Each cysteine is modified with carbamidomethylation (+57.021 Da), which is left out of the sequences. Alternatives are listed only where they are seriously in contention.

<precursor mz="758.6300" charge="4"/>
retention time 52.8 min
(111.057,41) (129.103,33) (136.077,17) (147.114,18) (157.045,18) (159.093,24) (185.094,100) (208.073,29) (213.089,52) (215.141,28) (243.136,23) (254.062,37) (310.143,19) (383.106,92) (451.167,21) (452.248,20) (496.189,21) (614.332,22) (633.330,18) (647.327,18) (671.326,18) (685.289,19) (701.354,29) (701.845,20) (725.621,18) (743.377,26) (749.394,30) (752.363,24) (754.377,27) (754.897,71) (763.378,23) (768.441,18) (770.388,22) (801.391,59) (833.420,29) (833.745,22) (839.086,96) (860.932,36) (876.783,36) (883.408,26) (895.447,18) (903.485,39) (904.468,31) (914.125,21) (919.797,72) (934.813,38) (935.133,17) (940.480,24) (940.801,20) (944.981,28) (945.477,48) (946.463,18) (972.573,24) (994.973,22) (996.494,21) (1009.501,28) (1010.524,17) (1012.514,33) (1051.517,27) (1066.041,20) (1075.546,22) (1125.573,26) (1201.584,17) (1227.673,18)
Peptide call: DPPTETLELEVSPDPASQILEHTQGAEK
P(correct): 0.90
Other candidates: n/a
Calculated mass: 3030.4670 Da; Mass error: +7.9 ppm; From protein: FK506-binding protein-like (FKBPL, Q9UIM3); Protein positions: 41-68; Organism: Homo sapiens; Neutral mass: 3030.491 Da
Annotated peaks: a2 at 185.09; y14(2+) at 754.90; b2 at 213.09; y18-17(2+) at 945.48; y16(2+) at 860.93; y1-18 at 129.10; y9 at 1012.51; y19-18(2+) at 1009.50; y18-18(2+) at 944.98; p-17(4+) at 754.38; b8 at 883.41; y26(3+) at 940.48; y7 at 770.39; b9 at 996.49; y20-18(2+) at 1066.04; b3 at 310.14; y1 at 147.11; y6 at 633.33; y17-18(2+) at 895.45; internal PTETLE at 671.33

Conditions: Sample from Homo sapiens. Digestion was done with trypsin. The method of fragmentation was HCD.